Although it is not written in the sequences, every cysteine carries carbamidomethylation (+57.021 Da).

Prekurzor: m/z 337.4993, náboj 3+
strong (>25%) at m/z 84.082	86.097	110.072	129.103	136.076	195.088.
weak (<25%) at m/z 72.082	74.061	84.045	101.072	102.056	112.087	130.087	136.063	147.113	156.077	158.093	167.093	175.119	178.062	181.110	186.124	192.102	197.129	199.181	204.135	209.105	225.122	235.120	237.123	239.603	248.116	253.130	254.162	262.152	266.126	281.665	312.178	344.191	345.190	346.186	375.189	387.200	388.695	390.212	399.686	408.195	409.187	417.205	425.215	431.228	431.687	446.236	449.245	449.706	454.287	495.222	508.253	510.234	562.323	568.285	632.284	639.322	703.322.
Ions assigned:
y1 147.11
y1^2 74.06
y2 204.14
y4 408.20
y5 495.22
y5^2 248.12
y6 632.28
y7 703.32
y1-18 129.10
y1-17 130.09
y2-18 186.12
y4-64 344.19
y5-64 431.23
y5-17^2 239.60
y6-64 568.29
y7-64 639.32
int. GHA 266.13
immonium K-17 84.08
immonium L/I 86.10
immonium H 110.07
ID: IGHAHSGM(ox)GK (firm)
Modified residues: oxidation on M8
Elemental formula: C41H67N15O13S
Theoretical neutral mass: 1009.4763 Da
Mass error: -0.3 ppm
Matched intensity: 47%
From protein: Synapsin-2 (Syn2, Q64332)
Position in protein: 271-280
Species: Mus musculus

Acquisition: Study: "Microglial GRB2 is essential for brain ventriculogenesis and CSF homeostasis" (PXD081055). organism=Mus musculus. Digestion of the proteins employed trypsin. Acquired on Q Exactive Plus with HCD.